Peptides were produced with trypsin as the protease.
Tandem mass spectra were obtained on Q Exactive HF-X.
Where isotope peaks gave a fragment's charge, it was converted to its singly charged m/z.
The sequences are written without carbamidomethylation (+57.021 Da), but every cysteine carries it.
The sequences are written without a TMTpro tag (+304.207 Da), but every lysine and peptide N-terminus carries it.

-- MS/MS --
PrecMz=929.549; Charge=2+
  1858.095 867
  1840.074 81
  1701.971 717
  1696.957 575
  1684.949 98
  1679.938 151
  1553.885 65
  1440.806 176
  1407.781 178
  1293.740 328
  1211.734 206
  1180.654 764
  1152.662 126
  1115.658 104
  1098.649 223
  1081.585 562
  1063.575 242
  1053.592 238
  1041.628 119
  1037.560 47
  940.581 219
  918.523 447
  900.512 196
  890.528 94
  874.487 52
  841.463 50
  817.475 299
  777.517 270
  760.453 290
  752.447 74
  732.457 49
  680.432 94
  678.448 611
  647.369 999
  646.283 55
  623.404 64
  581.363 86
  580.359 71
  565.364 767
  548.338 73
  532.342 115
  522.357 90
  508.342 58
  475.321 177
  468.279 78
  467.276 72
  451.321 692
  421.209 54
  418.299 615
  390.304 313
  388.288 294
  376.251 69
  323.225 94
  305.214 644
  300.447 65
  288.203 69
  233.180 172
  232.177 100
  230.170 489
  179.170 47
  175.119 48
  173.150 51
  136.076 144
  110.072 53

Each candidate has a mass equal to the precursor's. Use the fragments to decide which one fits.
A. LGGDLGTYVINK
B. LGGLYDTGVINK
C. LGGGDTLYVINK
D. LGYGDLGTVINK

Option A.

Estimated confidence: 0.99
Peaks accounted for:
- 647.369: b4+
- 1858.095: p+
- 565.364: y2+
- 1180.654: b9+
- 451.321: y1+
- 305.214: whole tag
- 418.299: b1+
- 678.448: y3+
- 1081.585: b8+
- 918.523: b7+
- 1293.740: b10+
- 390.304: a1+
- 817.475: b6+
- 760.453: b5+
- 777.517: y4+
- 1063.575: b8-H2O+
- 1053.592: a8+
- 1098.649: y7+
- 940.581: y5+
- 1211.734: y8+
- 900.512: b7-H2O+
- 1407.781: b11+
- 475.321: b2+
- 1440.806: y11+
- 136.076: imm(Y)
- 1152.662: a9+
- 1041.628: y6+
- 532.342: b3+
- 890.528: a7+
- 548.338: y2-NH3+
- 421.209: GTYV internal
- 732.457: a5+